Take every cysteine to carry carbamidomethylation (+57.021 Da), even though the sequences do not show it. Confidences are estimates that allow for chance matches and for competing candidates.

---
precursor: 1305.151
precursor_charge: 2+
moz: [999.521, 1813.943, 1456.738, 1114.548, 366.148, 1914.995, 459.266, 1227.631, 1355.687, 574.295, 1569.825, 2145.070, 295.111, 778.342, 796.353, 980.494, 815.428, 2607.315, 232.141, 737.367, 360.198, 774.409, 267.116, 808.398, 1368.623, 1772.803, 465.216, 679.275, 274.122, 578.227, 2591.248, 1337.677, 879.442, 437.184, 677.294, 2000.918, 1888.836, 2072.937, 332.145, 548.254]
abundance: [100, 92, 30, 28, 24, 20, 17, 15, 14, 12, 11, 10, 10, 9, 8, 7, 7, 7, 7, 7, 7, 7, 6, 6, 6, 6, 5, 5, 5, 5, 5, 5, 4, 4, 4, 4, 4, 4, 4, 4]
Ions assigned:
y2: 232.141
y3: 360.198
y4: 459.266
y5: 574.295
y7: 774.409
y9: 999.521
y10: 1114.548
y11: 1227.631
y12: 1355.687
y13: 1456.738
y14: 1569.825
y16: 1813.943
y17: 1914.995
y19: 2145.070
b2: 295.111
b3: 366.148
b4: 465.216
b7: 796.353
y12-H2O: 1337.677
b5-H2O: 548.254
b6-H2O: 677.294
b7-H2O: 778.342
a2: 267.116
internal-TET: 332.145
Best candidate: MYAVTETPFLTQIDPQSLDVQGR [0.99]
Theoretical neutral mass: 2608.2843 Da
Matched intensity: 84%
Bond coverage: 16 of 22
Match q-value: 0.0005

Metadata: The sample was sourced from Nematostella vectensis. Enzyme used for proteolysis: trypsin. The peptides were measured on Q Exactive. Charge deconvolution was applied to those fragments whose charge was readable.